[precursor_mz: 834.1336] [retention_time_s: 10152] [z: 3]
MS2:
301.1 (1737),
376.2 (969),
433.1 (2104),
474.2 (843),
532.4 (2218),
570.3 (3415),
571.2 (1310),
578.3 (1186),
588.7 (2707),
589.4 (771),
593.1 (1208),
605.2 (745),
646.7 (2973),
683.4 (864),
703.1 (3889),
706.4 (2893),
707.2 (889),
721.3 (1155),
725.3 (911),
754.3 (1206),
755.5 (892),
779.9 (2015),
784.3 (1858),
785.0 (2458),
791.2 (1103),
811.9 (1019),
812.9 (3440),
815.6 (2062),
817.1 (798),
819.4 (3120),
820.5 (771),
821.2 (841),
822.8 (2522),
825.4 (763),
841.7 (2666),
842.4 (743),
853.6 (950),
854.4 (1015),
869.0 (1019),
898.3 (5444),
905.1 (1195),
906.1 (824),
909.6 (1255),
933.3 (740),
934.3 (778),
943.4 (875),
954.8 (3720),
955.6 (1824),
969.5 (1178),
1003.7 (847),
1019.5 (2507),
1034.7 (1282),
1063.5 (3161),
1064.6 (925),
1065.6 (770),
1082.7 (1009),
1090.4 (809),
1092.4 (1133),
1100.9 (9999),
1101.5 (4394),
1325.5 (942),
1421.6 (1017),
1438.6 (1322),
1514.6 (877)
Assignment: YHYELLNYIDLPVLAIHGK[TMT6plex]
Est. probability: 99%
Chemical formula: C117[13C]4H183N26[15N]O30 | Calculated monoisotopic mass: 2499.3729 Da | Intensity explained: 61% | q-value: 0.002 | Protein: ATP-dependent RNA helicase DDX18 (DDX18, Q9NVP1) | Observed mass: 2499.379 Da
Peak annotations: 376.2 = y1, 433.1 = y2, 570.3 = y3, 683.4 = y4, 754.3 = y5, 1063.5 = y8, 532.4 = y8²⁺, 588.7 = y9²⁺, 646.7 = y10²⁺, 703.1 = y11²⁺, 784.3 = y12²⁺, 841.7 = y13²⁺, 898.3 = y14²⁺, 954.8 = y15²⁺, 1019.5 = y16²⁺, 1100.9 = y17²⁺, 779.9 = y18³⁺, 301.1 = b2, 593.1 = b4, 706.4 = b5, 819.4 = b6, 933.3 = b7, 605.2 = b9²⁺, 909.6 = b15²⁺, 1034.7 = b17²⁺, 571.2 = y3 isotope, 707.2 = b5 isotope, 820.5 = b6 isotope, 1064.6 = y8 isotope

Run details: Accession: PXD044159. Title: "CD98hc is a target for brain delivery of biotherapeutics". Species of origin: Homo sapiens. Proteolytic enzyme: trypsin. Tandem mass spectra were obtained on Orbitrap Fusion by means of CID fragmentation. Fragment masses are of low resolution, good to about 0.5 m/z.